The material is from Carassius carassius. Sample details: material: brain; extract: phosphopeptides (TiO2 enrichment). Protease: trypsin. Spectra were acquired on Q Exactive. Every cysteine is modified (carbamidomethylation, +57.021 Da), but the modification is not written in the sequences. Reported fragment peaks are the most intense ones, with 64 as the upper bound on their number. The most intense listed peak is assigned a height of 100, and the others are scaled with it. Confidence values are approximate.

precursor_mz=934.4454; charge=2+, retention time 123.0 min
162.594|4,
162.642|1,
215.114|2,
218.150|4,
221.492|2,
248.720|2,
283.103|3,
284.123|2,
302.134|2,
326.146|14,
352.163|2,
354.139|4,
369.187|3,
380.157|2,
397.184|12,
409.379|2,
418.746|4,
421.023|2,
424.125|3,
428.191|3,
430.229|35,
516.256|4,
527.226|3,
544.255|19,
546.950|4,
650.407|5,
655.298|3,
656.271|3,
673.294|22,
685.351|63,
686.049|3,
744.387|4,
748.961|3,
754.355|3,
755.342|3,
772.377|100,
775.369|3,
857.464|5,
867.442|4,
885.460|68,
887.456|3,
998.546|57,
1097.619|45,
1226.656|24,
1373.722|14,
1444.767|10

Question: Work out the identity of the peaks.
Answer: 218.150 = y2, 430.229 = y4, 685.351 = y7, 772.377 = y8, 885.460 = y9, 998.546 = y10, 1097.619 = y11, 1226.656 = y12, 1373.722 = y13, 1444.767 = y14, 424.125 = b4, 755.342 = y8-NH3, 867.442 = y9-H2O, 326.146 = b4-H3PO4, 397.184 = b5-H3PO4, 544.255 = b6-H3PO4, 673.294 = b7-H3PO4, 284.123 = int APD

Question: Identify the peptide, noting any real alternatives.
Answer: AS[Phospho]GQAFEVILSPSAPDAK
Match probability: 99%
Lower-ranked matches: none